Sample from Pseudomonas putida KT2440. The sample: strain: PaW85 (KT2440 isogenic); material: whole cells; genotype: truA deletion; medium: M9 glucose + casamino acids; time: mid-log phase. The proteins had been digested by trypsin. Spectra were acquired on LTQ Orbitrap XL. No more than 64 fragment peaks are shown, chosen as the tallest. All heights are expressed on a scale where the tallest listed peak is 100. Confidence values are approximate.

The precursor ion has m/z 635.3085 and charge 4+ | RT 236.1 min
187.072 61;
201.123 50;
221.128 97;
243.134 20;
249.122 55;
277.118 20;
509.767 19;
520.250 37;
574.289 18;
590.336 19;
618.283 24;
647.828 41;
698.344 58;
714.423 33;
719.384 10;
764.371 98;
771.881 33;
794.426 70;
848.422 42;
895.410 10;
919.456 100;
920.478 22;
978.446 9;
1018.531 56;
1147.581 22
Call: VDHPAPFMTFTFEVAEEWKTR, very high
Modifications: none
Calculated monoisotopic mass: 2537.2049 Da
Precursor mass error: -0.0 ppm
Share of listed intensity explained: 73%
Bond coverage: 12 of 20
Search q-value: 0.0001
Taxon: Pseudomonas putida
Observed mass: 2537.205 Da
Residues whose order the peaks leave open: V1-A5, P6-F7, W18-R21
Marked peaks: 590.34 (y4), 719.38 (y5), 848.42 (y6), 919.46 (y7), 1018.53 (y8), 509.77 (y8^2), 1147.58 (y9), 574.29 (y9^2), 647.83 (y10^2), 698.34 (y11^2), 771.88 (y12^2), 520.25 (b5), 764.37 (b7), 895.41 (b8), 978.45 (b9-18), 221.13 (internal TF-28), 249.12 (internal TF), 277.12 (internal FE)